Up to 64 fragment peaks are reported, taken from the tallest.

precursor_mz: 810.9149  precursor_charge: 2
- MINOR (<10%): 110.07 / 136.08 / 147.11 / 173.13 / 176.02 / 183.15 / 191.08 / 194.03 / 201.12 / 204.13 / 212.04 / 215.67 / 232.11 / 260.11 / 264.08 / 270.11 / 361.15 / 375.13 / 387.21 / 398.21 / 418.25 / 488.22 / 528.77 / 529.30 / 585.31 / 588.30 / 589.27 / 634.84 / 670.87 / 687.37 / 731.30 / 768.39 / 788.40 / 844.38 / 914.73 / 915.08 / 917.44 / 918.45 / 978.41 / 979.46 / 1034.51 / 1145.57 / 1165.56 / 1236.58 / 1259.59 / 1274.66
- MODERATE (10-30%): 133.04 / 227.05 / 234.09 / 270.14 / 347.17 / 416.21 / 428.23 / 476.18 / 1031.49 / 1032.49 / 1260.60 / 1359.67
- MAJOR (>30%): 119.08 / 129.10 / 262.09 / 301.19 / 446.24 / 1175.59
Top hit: SMKVPVYETPAGWR
Assignment confidence: 0.90
Alternatives: nothing close
Modified residues: none | Elemental formula: C74H113N19O20S | Calculated mass: 1619.8130 Da | Error: +1.4 ppm | Backbone bonds with an ion: 3 of 13 | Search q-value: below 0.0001 | Species: Mus musculus | Precursor neutral mass: 1619.815 Da | Residues whose order the peaks leave open: S1-K3, P5-V6, Y7-R14
Fragment matches: y(8) = 979.46 | y(10) = 1175.59 | y(10)^2 = 588.30 | y(11) = 1274.66 | b(3) = 347.17 | b(4) = 446.24 | b(4)-18 = 428.23 | b(7)-17 = 788.40 | b(8)-17 = 917.44 | a(2) = 191.08 | TPA internal = 270.14 | imm(Y) = 136.08 | b(8)-17 M+1 = 918.45
Looks chimeric with: TC[+57.0215]VDINEC[+57.0215]VLDPGK, charge 2, m/z 810.37; its peaks: y(1) = 147.11 | y(2) = 204.13 | b(2) = 262.09 | y(3) = 301.19 | b(3) = 361.15 | y(4) = 416.21 | b(4) = 476.18 | y(5) = 529.30 | b(5) = 589.27 | y(9) = 1031.49 | y(11) = 1259.59

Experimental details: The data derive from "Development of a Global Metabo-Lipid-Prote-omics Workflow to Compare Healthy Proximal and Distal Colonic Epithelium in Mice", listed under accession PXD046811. Sample species: Mus musculus. Conditions of this sample: genotype: wild type; health: healthy. Proteins were proteolysed with trypsin. Instrument: Q Exactive HF-X, HCD.